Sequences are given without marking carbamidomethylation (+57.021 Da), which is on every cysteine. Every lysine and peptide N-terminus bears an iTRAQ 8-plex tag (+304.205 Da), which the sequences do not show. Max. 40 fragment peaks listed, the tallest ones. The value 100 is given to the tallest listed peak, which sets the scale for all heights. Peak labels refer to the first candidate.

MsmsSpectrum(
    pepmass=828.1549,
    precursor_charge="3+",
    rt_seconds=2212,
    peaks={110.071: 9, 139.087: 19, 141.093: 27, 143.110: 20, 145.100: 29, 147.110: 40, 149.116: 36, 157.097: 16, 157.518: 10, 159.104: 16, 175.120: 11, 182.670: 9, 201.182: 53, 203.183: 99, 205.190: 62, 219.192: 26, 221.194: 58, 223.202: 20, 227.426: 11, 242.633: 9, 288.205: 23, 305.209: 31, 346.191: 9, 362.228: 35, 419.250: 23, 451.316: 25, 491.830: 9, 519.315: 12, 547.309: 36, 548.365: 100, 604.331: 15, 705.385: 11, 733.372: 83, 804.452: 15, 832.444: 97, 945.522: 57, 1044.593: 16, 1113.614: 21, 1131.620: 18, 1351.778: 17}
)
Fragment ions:
451.316 y1 +K
548.365 y2 +P
362.228 b1 +G
419.250 b2 +G
547.309 b3 +Q
604.331 b4 +G
733.372 b5 +E
832.444 b6 +V
945.522 b7 +I
1044.593 b8 +V
1131.620 b9 +S
1113.614 b9-H2O
519.315 a3
305.209 tag ion
Sequences that fit:
1. GGQGEVIVSIEEKPK 99%
Modifications: only the fixed ones; Chemical formula: C89[13C]21H188N27[15N]3O33; Cleavages seen: 11 of 14; From protein: Nuclear autoantigenic sperm protein (NASP, A0A452EKY6); Organism: Capra hircus; Residues the ladder does not order: I10-K13

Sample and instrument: The origin of the sample is Capra hircus. Proteins were proteolysed with trypsin. The mass spectrometer used for acquisition was Q Exactive HF.